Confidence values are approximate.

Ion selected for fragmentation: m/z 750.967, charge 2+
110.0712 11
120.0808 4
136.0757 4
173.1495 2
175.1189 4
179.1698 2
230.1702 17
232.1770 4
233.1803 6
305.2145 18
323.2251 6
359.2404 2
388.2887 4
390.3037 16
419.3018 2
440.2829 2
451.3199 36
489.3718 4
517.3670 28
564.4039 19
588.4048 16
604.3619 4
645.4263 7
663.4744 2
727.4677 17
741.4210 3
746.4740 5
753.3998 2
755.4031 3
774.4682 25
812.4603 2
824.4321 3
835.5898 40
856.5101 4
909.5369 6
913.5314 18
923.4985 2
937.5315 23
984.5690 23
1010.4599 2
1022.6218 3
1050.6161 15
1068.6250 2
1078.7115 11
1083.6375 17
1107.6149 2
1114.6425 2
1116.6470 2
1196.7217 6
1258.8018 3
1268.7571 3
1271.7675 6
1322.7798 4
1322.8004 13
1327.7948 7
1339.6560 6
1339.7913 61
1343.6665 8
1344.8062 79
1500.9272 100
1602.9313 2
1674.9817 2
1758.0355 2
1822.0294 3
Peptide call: [TMTpro]-LVAGEYLK[TMTpro], 99%
PTMs: a TMTpro tag on the N-terminus and a TMTpro tag on K8; Intensity explained: 54%
Labelled peaks: 451.3199 y1 +K[TMTpro] | 564.4039 y2 +L | 727.4677 y3 +Y | 856.5101 y4 +E | 913.5314 y5 +G | 984.5690 y6 +A | 1083.6375 y7 +V | 517.3670 b2 +[TMTpro]-LV | 588.4048 b3 +A | 645.4263 b4 +G | 774.4682 b5 +E | 937.5315 b6 +Y | 1050.6161 b7 +L | 390.3037 a1 | 489.3718 a2 | 746.4740 a5 | 909.5369 a6 | 1022.6218 a7 | 1500.9272 p | 136.0757 imm Y | 305.2145 whole tag

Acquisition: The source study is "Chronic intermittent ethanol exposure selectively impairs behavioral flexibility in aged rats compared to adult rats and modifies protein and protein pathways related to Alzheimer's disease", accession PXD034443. Material from Rattus norvegicus was analysed. Recorded for this sample: material: hippocampus; time: young adult (8 weeks old at start); tmt mix: ethanol gavage and water gavage rats; fraction: 11. The digest was prepared with trypsin. For these measurements the instrument was Q Exactive HF.